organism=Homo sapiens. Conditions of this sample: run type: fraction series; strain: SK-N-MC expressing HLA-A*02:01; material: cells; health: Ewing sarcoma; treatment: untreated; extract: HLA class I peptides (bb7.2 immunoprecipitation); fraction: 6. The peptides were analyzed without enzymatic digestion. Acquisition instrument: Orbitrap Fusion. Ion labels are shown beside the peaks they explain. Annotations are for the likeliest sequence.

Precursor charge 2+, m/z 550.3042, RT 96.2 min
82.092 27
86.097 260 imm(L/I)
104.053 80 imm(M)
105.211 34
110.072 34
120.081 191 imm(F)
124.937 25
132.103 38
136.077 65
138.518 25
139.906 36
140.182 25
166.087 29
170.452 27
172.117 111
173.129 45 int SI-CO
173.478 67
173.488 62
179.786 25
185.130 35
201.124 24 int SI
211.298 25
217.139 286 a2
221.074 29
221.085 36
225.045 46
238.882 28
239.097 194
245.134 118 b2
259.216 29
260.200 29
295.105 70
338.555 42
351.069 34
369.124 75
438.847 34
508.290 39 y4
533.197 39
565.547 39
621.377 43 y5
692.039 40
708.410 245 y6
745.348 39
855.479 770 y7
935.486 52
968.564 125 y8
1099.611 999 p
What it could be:
- MLFSIRSFV [very strong, 99%]
Modified residues: none
Theoretical neutral mass: 1098.5896 Da
Precursor mass error: +3.9 ppm
Backbone bonds with an ion: 5 of 8
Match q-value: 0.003
Source protein: Trafficking protein particle complex subunit 1 (TRAPPC1, Q9Y5R8)
Protein positions: 41-49
Taxon: Homo sapiens
Neutral mass: 1098.594 Da
Order not shown by the fragments: R6-V9